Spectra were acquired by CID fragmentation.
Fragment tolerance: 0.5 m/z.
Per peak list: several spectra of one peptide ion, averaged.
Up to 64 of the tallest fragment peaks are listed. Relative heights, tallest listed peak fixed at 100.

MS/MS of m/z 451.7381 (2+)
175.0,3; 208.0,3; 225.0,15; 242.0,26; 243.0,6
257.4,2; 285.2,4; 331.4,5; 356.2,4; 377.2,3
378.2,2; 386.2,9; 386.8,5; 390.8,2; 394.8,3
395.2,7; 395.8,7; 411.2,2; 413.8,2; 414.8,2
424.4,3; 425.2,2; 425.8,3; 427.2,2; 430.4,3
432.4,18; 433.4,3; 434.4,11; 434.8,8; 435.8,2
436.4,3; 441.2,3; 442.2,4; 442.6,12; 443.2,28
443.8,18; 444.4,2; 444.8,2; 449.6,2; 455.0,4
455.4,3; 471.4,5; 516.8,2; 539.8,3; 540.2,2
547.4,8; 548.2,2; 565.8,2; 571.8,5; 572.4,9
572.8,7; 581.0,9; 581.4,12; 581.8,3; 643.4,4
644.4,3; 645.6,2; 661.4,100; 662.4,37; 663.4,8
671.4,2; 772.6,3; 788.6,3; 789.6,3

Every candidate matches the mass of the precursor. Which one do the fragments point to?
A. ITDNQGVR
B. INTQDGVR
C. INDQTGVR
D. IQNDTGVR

D

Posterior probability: 0.99
Assignments:
ion	m/z
y4	432.4
y5	547.4
y6	661.4
y7	789.6
b2	242.0
b3	356.2
b4	471.4
b5	572.4
y6-H2O	643.4
prec-H2O++	442.6
y4 isotope	433.4
y6 isotope	662.4